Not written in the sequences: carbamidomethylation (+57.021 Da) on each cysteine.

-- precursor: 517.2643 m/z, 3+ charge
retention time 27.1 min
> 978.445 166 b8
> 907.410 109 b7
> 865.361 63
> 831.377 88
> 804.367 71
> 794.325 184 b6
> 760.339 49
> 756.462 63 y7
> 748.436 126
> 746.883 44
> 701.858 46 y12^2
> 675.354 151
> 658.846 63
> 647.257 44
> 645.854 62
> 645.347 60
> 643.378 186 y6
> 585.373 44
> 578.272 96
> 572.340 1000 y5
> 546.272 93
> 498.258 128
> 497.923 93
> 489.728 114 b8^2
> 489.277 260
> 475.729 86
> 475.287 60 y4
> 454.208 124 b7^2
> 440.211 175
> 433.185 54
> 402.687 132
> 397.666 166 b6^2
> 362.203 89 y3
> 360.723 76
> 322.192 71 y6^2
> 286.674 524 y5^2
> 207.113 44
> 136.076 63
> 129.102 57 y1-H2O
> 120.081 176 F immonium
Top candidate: FNRCTDLAPLSQK (confidence 99%)
Calculated monoisotopic mass: 1548.7719 Da
Mass error: -0.5 ppm
Intensity explained: 59%
Bonds covered: 6 of 12
Residues whose order the peaks leave open: N2-D6, S11-K13

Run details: Recorded for this sample: run type: standard. The fragments were produced by HCD. No biological sample was used; the peptides were synthesised.